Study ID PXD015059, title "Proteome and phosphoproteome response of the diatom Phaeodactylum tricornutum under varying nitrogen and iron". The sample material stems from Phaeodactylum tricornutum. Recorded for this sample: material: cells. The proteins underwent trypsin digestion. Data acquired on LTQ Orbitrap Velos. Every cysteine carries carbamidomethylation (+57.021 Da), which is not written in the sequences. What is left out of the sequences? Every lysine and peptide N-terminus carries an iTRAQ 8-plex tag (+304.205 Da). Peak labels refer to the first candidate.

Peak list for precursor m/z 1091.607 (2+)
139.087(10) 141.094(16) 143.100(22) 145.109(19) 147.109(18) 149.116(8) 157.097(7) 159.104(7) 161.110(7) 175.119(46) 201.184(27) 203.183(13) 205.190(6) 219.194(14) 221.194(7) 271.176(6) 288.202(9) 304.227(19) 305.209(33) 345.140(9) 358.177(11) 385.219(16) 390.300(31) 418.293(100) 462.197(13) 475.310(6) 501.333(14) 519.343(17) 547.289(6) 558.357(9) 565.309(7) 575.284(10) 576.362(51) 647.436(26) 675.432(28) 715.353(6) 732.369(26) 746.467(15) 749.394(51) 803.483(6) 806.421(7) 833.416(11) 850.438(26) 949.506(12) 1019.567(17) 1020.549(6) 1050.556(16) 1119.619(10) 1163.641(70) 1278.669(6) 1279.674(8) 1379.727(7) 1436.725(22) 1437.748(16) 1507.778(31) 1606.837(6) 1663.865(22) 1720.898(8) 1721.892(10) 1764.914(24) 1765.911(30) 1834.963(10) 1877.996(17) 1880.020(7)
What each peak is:
157.097 → internal-GV
175.119 → y1
271.176 → y2-NH3
288.202 → y2
345.140 → internal-AGTD
385.219 → y3-NH3
390.300 → a1
418.293 → b1
462.197 → internal-PSYN
501.333 → b2-H2O
519.343 → b2
558.357 → b3-H2O
565.309 → y4
575.284 → internal-PSYNL
576.362 → b3
647.436 → a4
675.432 → b4
732.369 → y6-NH3
746.467 → b5
749.394 → y6
803.483 → b6
833.416 → y7-NH3
850.438 → y7
949.506 → y8
1019.567 → b8
1050.556 → y9
1163.641 → y10
1278.669 → y11
1279.674 → y11 isotope
1379.727 → y12
1436.725 → y13
1507.778 → y14
1606.837 → y15
1663.865 → y16
1764.914 → y17
1765.911 → y17 isotope
1877.996 → b16-NH3
Match: ITGVAGTDLTVTPSYNLR
Probability: 99%
Modified residues: only the fixed ones
Elemental formula: C89[13C]7H160N25[15N]O31
Bonds covered: 15 of 17
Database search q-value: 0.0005
Measured neutral mass: 2181.199 Da